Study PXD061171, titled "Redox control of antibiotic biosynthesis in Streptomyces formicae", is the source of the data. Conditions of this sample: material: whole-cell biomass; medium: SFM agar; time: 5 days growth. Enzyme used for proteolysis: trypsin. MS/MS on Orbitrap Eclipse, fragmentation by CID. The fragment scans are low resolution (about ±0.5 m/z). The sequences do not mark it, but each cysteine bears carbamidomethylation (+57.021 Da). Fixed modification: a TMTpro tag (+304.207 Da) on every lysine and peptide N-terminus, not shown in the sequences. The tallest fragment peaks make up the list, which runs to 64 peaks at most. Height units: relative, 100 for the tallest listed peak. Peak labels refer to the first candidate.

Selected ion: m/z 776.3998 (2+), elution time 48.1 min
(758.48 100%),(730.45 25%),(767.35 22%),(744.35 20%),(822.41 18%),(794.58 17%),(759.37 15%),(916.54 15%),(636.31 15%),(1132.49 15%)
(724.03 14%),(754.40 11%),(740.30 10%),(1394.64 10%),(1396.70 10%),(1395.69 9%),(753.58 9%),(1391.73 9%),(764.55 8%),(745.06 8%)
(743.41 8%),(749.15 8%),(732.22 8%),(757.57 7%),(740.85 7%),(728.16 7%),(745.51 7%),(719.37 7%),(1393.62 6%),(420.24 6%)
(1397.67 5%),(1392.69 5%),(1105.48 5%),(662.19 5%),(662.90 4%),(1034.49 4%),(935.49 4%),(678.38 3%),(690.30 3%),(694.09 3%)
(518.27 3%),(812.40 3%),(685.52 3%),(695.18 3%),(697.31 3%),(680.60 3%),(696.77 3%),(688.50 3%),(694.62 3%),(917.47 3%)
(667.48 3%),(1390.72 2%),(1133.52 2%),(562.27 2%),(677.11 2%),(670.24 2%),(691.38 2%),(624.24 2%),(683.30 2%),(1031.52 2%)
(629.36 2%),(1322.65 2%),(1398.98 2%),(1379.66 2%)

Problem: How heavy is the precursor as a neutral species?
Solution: With 1.00728 as the proton mass, (m/z − 1.00728) × 2 = 1550.785 Da.

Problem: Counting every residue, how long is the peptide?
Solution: Peptide length = 12 residues.

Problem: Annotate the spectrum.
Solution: 730.45 y7; 767.35 parent-H2O(2+); 822.41 b5; 916.54 y9; 636.31 b3; 1132.49 y11; 420.24 b1; 1105.48 b8; 1034.49 b7; 935.49 b6; 518.27 y5; 1133.52 y11 13C; 1031.52 y10

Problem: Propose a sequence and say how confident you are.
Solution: DTDADIVASQGR
Confidence: 99%
Other contenders: none